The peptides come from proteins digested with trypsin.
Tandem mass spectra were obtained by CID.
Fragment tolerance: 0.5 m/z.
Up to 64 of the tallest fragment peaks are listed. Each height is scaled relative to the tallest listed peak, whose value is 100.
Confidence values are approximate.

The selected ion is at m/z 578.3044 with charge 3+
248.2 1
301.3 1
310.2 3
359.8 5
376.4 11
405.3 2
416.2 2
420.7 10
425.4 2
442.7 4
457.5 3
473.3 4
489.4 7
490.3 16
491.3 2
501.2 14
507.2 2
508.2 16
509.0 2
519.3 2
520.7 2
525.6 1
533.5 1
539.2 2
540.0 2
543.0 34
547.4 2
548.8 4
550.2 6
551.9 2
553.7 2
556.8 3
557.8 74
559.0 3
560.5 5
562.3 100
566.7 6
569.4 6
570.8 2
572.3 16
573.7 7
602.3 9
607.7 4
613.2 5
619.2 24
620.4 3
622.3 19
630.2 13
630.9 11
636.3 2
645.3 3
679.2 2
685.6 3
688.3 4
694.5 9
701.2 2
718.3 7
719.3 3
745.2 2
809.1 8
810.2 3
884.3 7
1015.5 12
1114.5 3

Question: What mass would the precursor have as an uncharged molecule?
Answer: By the relation M = (m/z − 1.00728) × 3, M is 1731.891 Da.

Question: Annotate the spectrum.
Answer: 557.8 -> b7 2+ | 619.2 -> y3 | 622.3 -> b8 2+ | 490.3 -> y2 | 572.3 -> precursor-H2O 3+ | 508.2 -> b6 2+ | 1015.5 -> b6 | 376.4 -> y1 | 602.3 -> y3-NH3 | 718.3 -> y4 | 884.3 -> b5 | 359.8 -> y4 2+ | 548.8 -> b7-H2O 2+ | 442.7 -> b5 2+ | 1114.5 -> b7 | 310.2 -> y3 2+ | 719.3 -> y4 13C | 491.3 -> y2 13C

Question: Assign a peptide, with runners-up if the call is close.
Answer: [+229.1629]-TYFNEMVENK[+229.1629] (prob. 99%)

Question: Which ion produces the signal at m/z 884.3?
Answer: At m/z 884.3 the ion is b5, which denotes the first 5 residues (TYFNE), charge 1+.

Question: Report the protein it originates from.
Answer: Mast/stem cell growth factor receptor Kit (Kit, P05532), residues 70 to 79.

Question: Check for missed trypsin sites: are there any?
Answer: There are none.

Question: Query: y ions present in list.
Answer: y1, y2, y3 and y4.